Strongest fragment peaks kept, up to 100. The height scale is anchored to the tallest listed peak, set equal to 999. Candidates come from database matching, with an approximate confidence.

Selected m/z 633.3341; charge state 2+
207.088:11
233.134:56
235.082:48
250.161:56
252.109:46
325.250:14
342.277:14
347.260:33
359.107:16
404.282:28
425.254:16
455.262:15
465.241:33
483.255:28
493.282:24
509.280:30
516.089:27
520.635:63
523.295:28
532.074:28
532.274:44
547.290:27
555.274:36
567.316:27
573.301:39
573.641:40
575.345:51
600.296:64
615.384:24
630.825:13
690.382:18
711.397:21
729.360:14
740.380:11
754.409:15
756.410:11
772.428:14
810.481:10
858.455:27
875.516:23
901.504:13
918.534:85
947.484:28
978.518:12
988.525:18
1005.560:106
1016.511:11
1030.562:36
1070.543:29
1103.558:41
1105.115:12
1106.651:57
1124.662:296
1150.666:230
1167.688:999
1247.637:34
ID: R[Label:13C(6)]NPLPDGR[Label:13C(6)]S[Phospho]R[Label:13C(6)]
Confidence: 60%
Annotation: y9 1103.558, b7 756.410, b8 918.534, y2-H3PO4 250.161, y9-H3PO4 1005.560, b8-NH3 901.504

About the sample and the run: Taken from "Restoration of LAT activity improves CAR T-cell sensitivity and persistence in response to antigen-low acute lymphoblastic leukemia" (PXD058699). The sample under study is from Homo sapiens. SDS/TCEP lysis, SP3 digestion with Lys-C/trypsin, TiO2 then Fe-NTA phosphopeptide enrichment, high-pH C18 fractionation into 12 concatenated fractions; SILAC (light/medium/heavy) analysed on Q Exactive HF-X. Proteins were digested with trypsin. Data acquired on Q Exactive HF-X. Processing: isotope clusters collapsed and converted to charge 1; other peaks left as measured.